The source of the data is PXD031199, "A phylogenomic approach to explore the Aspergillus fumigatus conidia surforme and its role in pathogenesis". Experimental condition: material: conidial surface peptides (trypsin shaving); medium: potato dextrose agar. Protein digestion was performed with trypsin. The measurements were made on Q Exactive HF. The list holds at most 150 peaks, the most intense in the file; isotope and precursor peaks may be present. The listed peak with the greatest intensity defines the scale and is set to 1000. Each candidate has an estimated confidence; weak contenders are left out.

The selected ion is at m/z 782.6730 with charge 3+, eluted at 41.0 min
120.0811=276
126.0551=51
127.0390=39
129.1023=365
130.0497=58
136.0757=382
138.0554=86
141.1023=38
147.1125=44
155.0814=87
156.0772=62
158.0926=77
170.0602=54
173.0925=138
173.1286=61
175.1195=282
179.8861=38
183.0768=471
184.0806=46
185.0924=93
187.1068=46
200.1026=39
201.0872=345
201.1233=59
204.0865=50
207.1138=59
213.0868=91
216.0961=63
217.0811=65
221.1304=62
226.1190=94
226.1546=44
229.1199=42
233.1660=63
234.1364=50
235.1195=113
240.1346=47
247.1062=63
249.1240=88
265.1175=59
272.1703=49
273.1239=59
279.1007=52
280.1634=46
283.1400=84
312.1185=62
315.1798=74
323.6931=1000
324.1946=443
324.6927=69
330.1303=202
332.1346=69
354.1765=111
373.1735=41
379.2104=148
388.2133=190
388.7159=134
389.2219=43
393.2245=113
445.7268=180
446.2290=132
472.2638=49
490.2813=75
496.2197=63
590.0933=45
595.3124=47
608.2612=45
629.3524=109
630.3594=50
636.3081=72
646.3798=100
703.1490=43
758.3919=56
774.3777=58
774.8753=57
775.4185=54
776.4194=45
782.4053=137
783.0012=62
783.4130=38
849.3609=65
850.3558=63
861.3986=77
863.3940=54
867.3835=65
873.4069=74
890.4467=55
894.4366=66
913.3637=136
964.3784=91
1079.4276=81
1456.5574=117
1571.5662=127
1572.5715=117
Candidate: (ac)-SAEYDNENGRYDDEPRFAR
Confidence: 0.90
PTMs: acetylation on the N-terminus
Chemical formula: C98H140N30O38
Mass error: +1.1 ppm
Matched intensity: 54%
Bond coverage: 8 of 18
Interpreted peaks:
- 175.12: y1+
- 393.22: y3+
- 646.38: y5+
- 323.69: y5++
- 775.42: y6+
- 388.21: y6++
- 890.45: y7+
- 445.73: y7++
- 130.05: b1+
- 201.09: b2+
- 330.13: b3+
- 1456.56: b12+
- 158.09: y1-NH3+
- 629.35: y5-NH3+
- 315.18: y5-NH3++
- 758.39: y6-NH3+
- 379.21: y6-H2O++
- 183.08: b2-H2O+
- 312.12: b3-H2O+
- 173.09: a2+
- 472.26: internal PRFA
- 120.08: immonium F
- 136.08: immonium Y
- 184.08: b2-H2O+ isotope
- 324.19: y5++ isotope
- 388.72: y6++ isotope
- 446.23: y7++ isotope
- 630.36: y5-NH3+ isotope
- 776.42: y6+ isotope